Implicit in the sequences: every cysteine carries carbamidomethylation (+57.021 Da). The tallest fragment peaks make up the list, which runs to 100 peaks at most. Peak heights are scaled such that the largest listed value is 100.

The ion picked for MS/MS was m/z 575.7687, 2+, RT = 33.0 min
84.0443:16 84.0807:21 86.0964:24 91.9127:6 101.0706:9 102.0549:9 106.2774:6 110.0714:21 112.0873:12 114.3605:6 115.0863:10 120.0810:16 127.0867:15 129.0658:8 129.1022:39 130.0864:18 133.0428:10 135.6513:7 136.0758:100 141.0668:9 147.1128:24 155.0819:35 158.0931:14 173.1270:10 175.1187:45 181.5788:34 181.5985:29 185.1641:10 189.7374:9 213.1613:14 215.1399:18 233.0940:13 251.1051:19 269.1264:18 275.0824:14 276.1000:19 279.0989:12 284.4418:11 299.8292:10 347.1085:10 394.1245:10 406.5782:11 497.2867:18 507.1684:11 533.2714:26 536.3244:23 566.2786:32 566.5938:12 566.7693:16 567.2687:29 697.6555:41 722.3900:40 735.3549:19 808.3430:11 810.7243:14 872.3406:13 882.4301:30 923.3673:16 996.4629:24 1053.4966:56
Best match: PGNCGEYVVR
Confidence: 0.99
Lower-ranked matches: none
Mods: only the fixed ones
Mass error: -0.7 ppm
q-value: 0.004
Organism: Homo sapiens
Order not shown by the fragments: G5-E6, Y7-V9
Assigned peaks:
imm. E-18 84.04
imm. E 102.05
imm. R-17 112.09
a2 127.09
imm. C(cam) 133.04
imm. Y 136.08
b2 155.08
y1-17 158.09
y1 175.12
b3 269.13
y4 536.32
precursor-18^2+ 566.77
precursor-17^2+ 567.27
y6 722.39
y7 882.43
y8 996.46
y9 1053.50

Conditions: The sample originates from Homo sapiens. The sample: material: sural nerve tissue, fresh frozen; extract: RIPA buffer, Bullet Blender. Digested with trypsin. Instrument and fragmentation method: Orbitrap Eclipse, HCD.